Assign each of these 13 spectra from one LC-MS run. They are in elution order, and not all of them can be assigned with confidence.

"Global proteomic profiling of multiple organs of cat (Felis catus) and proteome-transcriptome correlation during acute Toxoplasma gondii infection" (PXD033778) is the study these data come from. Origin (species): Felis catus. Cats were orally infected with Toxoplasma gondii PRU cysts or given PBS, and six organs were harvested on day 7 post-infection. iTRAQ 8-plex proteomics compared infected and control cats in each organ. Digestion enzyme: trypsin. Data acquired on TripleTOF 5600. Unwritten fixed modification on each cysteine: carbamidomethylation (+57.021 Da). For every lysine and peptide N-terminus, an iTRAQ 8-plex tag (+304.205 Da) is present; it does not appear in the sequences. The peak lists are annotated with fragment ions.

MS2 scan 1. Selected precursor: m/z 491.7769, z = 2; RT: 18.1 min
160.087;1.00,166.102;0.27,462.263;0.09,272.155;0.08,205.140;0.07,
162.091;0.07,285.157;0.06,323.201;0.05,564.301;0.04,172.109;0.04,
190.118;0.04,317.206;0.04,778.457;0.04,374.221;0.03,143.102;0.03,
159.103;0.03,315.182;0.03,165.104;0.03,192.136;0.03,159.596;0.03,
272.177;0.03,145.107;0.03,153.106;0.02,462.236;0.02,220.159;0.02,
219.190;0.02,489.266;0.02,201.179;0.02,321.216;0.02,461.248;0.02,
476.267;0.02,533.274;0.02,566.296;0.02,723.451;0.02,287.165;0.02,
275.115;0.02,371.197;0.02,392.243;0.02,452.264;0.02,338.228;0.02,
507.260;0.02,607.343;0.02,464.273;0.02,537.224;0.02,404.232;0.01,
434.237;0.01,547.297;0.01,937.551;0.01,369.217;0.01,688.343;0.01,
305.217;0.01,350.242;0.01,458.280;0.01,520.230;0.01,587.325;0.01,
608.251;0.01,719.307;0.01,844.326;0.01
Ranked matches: unknown

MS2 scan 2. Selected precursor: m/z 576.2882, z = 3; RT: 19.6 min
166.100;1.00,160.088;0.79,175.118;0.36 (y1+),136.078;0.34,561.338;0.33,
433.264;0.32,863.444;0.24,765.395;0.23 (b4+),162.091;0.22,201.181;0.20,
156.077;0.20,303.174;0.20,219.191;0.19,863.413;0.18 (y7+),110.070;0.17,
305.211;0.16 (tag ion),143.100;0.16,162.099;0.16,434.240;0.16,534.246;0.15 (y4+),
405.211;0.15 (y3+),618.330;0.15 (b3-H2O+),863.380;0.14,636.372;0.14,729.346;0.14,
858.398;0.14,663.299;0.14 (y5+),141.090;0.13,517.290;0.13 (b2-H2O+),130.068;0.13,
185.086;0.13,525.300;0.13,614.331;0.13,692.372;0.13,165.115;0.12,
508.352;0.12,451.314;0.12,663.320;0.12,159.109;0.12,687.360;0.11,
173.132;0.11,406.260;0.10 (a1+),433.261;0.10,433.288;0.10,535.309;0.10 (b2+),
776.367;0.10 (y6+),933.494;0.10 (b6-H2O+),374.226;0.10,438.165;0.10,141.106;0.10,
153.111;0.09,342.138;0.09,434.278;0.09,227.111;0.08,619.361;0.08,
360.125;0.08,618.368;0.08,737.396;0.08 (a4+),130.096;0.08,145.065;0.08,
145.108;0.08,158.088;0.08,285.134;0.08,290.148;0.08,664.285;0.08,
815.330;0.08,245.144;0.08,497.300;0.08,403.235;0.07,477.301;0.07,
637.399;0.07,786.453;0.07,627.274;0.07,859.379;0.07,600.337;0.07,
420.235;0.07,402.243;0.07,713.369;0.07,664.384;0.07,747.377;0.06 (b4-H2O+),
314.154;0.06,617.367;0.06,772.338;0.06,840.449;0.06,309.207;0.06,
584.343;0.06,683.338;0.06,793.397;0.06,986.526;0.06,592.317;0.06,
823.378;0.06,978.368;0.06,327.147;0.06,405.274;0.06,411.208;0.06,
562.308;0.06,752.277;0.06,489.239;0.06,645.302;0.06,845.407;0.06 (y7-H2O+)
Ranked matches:
* ETTEVSIEETER [strong, 90%]
Molecular formula: C64[13C]7H119N18[15N]O30
Precursor mass error: -8.5 ppm
Intensity explained: 18%

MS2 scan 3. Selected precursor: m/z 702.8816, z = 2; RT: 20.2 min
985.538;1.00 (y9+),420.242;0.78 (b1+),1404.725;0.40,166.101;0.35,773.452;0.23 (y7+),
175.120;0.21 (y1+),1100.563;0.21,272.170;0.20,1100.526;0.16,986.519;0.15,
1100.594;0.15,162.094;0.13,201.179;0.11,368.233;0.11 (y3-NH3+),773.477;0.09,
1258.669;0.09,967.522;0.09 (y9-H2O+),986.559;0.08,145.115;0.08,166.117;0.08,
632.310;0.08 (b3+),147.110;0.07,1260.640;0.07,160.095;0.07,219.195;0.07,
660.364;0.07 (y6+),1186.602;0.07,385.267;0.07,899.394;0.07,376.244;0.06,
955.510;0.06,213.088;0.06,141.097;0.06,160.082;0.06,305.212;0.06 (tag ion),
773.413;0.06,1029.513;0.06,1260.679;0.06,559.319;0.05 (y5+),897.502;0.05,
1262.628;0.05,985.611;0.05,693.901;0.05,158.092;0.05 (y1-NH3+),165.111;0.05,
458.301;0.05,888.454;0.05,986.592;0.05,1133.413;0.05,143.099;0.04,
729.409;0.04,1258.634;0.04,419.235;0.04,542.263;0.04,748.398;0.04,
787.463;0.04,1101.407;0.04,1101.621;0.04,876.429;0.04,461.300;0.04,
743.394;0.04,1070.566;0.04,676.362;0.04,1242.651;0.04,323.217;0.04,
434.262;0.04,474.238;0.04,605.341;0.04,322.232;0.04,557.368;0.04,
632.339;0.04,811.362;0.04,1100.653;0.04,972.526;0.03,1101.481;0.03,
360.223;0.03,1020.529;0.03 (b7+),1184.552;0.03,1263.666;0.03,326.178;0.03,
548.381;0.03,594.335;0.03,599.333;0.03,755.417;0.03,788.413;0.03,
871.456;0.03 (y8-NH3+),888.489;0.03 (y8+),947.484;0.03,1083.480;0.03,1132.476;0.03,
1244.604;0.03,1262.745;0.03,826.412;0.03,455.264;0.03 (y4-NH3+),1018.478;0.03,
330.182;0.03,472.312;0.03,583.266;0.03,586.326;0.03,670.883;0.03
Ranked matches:
* DPDITSSPIR [strong, 90%]
Molecular formula: C53[13C]7H101N16[15N]O21
Precursor mass error: -5.5 ppm
Intensity explained: 35%

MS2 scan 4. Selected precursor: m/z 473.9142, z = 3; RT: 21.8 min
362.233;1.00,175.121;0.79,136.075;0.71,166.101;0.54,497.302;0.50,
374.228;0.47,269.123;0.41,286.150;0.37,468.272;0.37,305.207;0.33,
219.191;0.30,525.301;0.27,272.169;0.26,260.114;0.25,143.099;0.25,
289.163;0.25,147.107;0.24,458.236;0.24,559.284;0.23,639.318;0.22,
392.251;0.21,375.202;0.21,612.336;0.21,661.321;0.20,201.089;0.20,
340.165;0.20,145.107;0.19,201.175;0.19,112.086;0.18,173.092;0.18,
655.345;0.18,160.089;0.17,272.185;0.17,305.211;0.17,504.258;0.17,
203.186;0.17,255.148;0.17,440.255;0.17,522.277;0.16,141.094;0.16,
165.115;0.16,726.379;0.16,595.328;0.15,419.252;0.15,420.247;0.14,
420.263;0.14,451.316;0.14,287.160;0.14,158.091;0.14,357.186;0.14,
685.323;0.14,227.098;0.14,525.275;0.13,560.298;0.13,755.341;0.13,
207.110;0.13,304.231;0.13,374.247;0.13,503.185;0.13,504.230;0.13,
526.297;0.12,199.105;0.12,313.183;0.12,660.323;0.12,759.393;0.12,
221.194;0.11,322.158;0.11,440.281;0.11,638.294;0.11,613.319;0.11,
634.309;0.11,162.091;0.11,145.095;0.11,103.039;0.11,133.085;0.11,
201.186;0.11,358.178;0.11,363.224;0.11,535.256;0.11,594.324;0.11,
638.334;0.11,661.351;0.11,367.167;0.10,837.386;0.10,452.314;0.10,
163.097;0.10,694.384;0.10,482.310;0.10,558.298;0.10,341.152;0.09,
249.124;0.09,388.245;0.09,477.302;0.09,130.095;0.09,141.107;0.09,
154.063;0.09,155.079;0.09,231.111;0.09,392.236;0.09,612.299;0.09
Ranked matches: no confident match

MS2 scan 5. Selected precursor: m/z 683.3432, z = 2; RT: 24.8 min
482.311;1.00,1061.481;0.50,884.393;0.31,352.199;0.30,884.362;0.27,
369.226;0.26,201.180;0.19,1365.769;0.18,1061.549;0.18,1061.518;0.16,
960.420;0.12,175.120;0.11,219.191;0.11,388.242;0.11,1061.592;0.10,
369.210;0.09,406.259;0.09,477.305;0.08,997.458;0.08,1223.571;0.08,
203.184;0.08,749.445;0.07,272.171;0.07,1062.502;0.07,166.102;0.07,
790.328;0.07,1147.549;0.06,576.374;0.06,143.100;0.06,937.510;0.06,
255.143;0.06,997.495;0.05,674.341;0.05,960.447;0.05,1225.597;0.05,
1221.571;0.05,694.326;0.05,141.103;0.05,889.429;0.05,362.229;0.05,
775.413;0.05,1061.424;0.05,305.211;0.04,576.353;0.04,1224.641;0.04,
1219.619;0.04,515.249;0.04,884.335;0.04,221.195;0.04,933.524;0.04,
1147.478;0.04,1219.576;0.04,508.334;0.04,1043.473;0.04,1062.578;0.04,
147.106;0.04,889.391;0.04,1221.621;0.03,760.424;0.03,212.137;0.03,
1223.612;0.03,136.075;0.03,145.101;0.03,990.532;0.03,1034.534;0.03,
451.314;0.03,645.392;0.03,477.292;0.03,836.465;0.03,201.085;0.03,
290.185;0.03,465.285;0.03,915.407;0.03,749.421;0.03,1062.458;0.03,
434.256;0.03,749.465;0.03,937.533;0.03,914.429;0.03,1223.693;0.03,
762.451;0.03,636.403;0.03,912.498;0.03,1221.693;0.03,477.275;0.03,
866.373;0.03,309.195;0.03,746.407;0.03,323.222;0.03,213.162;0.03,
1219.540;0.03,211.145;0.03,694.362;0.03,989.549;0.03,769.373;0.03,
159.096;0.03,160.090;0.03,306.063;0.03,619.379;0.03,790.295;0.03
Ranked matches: unidentified

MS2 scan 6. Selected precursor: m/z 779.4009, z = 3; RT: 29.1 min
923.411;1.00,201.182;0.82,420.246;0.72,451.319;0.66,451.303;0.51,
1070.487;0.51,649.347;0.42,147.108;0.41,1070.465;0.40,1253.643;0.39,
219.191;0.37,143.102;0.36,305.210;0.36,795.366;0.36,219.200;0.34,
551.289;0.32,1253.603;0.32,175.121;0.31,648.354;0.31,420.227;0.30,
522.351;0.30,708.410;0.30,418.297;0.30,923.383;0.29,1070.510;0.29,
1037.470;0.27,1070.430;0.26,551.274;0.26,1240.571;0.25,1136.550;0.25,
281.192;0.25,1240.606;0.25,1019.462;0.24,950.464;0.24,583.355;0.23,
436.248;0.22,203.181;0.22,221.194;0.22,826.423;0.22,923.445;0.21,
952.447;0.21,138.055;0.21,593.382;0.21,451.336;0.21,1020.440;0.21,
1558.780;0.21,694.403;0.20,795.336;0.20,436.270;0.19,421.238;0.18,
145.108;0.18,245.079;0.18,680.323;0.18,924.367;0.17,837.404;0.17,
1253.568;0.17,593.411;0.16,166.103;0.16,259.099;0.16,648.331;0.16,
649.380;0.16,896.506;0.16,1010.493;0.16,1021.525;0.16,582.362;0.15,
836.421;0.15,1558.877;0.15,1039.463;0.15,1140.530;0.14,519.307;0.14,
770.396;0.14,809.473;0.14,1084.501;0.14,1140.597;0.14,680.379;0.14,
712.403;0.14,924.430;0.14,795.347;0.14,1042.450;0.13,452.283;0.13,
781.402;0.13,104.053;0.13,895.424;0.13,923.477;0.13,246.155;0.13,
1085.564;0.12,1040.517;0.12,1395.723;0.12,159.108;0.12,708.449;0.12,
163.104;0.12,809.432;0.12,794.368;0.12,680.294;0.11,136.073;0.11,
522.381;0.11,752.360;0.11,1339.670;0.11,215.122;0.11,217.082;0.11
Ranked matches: unknown

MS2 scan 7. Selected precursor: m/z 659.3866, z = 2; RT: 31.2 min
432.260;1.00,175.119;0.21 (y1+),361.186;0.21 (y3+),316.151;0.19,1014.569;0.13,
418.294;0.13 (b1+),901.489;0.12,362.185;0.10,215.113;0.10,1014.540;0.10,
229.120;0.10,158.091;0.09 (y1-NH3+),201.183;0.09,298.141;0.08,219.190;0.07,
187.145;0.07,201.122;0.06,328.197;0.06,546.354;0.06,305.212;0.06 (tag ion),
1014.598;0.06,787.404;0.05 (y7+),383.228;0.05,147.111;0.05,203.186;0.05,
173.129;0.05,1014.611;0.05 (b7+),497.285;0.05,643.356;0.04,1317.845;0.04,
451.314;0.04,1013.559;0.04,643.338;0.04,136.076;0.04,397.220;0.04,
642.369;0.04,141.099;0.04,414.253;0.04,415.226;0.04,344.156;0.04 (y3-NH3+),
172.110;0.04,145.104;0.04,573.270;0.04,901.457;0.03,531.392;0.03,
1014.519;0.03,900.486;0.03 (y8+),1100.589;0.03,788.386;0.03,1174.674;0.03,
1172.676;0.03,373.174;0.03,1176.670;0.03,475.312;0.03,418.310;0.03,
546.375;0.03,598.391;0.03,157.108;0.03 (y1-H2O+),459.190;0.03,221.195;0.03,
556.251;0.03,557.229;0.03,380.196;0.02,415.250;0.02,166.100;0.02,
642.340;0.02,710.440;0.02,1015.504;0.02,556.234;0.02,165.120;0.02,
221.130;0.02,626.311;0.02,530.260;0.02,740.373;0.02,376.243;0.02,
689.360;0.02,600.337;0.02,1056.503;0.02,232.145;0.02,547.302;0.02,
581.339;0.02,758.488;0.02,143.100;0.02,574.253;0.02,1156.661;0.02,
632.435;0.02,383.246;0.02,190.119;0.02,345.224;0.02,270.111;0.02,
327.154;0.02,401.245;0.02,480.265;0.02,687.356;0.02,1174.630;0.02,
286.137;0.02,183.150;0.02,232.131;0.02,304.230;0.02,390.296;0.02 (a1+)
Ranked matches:
* IIALQNGER [weak, 45%]

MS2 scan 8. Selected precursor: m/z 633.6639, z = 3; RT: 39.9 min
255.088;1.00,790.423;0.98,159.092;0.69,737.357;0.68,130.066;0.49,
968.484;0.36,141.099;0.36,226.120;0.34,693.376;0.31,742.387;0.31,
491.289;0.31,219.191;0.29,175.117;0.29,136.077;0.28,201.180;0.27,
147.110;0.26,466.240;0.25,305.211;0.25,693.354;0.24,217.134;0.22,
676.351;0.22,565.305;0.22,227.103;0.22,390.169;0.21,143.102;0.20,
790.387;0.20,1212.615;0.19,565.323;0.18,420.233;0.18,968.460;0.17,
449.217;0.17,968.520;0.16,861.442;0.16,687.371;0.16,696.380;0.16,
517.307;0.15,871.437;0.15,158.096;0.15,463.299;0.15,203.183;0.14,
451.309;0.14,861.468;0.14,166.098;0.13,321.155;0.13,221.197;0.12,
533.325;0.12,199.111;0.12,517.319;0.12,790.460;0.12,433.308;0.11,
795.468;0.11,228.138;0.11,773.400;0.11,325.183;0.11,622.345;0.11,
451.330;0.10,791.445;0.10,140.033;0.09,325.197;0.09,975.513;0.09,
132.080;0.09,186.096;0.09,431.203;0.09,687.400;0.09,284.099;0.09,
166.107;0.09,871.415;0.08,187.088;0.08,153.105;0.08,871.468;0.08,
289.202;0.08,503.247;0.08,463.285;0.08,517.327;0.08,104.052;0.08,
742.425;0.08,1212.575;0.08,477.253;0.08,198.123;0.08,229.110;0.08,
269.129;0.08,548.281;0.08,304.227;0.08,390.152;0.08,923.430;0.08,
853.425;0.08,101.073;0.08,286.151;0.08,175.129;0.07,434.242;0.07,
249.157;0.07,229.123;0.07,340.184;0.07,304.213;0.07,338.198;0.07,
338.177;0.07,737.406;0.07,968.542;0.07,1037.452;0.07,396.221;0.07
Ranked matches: no peptide assigned

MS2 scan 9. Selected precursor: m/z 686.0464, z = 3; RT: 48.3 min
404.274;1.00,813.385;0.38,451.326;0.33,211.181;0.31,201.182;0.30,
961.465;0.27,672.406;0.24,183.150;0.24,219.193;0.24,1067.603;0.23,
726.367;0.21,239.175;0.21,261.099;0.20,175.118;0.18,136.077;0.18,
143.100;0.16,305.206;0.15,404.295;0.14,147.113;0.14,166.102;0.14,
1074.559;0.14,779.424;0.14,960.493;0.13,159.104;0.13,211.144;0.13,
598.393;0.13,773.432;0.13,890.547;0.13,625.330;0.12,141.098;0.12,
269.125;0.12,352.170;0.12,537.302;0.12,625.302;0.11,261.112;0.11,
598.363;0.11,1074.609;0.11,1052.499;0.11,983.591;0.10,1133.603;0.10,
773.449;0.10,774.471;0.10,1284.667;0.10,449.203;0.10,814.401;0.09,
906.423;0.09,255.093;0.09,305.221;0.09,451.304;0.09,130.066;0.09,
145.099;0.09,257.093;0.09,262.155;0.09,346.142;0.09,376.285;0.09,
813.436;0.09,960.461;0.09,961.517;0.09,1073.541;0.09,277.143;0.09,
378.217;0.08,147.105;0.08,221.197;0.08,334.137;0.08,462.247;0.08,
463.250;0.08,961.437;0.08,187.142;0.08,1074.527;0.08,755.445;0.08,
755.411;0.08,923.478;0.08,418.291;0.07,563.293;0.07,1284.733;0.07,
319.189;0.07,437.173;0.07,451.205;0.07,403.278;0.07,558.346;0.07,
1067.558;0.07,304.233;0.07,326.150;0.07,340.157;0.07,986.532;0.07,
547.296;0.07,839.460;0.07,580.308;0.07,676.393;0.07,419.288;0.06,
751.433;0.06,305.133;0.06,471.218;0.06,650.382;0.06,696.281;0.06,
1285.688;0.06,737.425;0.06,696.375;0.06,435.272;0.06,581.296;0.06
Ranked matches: unidentified

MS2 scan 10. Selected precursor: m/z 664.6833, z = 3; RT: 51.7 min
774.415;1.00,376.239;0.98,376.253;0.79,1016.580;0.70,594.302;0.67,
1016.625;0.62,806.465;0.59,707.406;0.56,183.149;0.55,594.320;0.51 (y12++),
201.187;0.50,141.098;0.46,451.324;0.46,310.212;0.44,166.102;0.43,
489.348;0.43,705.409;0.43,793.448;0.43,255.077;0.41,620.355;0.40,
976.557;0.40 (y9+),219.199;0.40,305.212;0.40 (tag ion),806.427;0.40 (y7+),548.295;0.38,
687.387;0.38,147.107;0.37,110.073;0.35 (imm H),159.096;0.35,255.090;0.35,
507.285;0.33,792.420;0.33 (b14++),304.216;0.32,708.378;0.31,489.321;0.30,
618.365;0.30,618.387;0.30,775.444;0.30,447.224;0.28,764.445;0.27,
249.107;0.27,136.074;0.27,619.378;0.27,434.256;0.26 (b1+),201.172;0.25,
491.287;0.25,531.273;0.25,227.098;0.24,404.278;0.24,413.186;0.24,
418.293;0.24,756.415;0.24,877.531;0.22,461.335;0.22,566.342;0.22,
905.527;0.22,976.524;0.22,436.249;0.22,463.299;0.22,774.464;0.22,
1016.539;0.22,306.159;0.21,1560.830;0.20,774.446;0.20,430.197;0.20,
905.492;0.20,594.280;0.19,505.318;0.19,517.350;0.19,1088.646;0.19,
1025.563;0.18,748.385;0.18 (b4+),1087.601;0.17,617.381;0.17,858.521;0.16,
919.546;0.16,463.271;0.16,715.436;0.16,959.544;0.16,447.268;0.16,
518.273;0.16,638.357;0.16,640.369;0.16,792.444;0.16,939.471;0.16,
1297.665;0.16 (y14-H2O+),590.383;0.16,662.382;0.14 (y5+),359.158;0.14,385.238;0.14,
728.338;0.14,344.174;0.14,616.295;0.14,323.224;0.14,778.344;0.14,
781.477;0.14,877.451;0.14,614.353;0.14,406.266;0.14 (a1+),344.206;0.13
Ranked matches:
* EGWAGGGPGLSGRPHPR [very weak, 25%]

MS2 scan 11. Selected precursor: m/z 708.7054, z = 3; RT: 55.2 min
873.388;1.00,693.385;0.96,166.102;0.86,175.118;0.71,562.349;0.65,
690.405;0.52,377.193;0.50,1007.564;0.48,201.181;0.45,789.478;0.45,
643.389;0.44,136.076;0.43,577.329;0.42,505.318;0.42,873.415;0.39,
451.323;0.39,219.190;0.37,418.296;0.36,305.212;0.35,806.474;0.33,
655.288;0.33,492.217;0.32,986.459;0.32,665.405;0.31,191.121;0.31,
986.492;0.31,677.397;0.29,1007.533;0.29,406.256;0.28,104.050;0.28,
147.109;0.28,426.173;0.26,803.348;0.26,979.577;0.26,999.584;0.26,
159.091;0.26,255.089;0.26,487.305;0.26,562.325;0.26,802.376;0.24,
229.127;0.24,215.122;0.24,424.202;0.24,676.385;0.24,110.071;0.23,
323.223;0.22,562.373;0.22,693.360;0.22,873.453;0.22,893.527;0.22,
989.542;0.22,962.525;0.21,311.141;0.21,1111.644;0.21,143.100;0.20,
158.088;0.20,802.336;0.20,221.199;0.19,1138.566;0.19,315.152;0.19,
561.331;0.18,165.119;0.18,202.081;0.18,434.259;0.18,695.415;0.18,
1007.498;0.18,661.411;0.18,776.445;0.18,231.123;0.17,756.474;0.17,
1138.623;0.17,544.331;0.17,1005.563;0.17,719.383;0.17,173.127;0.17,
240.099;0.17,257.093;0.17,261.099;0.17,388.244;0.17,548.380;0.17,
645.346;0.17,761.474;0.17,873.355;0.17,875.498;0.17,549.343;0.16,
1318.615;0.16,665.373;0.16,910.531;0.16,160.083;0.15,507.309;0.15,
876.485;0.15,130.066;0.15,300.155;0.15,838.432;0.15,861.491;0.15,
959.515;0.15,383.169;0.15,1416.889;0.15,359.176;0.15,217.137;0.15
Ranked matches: no reliable match

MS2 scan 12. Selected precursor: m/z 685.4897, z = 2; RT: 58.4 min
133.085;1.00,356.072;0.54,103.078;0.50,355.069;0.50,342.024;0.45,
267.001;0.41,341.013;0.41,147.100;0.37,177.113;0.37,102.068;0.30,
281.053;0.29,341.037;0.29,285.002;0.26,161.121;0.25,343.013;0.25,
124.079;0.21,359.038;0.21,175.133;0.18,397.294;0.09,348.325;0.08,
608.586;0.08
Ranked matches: no peptide assigned

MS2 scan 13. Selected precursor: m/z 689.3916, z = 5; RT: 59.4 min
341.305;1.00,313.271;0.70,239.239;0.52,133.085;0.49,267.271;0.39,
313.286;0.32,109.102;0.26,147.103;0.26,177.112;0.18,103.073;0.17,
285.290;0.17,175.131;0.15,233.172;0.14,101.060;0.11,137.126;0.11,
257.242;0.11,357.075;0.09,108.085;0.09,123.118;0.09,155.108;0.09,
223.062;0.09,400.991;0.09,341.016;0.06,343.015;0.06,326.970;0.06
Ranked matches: unassigned